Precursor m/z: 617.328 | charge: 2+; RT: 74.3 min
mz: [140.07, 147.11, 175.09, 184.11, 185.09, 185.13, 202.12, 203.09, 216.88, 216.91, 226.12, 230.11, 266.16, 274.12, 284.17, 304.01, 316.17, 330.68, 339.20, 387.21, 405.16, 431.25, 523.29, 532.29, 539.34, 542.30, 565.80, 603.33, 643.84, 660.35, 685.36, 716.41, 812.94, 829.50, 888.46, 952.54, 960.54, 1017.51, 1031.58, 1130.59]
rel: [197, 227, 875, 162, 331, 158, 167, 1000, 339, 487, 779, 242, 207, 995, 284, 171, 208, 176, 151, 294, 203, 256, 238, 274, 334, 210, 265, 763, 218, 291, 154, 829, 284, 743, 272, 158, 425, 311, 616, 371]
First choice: AMAMLIATFHK
Estimated confidence: 99%
Could also be: none
Modified residues: none | Molecular formula: C56H92N14O13S2 | Intensity explained: 53% | Backbone bonds with an ion: 8 of 10 | Precursor neutral mass: 1232.641 Da | Order not fixed by the main ion series: A1-M2, T8-F9
Annotated peaks: b2 = 203.09; b3 = 274.12; a2 = 175.09; y6 = 716.41; y5 = 603.33; y7 = 829.50; y9 = 1031.58; y8 = 960.54; y2 = 284.17; y4 = 532.29; y1 = 147.11; internal-AML = 316.17; y2-H2O = 266.16; b4 = 405.16; internal-IA = 185.13

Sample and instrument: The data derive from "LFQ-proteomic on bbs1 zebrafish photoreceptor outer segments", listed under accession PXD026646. The sample was prepared from Danio rerio. Outer segments isolated from dissected retinae, sucrose gradient enrichment, iST kit digestion (trypsin), iRT spike-in; nanoLC C18 (M-Class) on Q Exactive HF-X, DDA top20 HCD, label-free quantification. Sample conditions: material: photoreceptor outer segments (retina); genotype: bbs1 knockout; time: adult, 5 months; extract: sucrose gradient enriched outer segments. Proteins were subjected to digestion with trypsin. The data were collected using HCD fragmentation.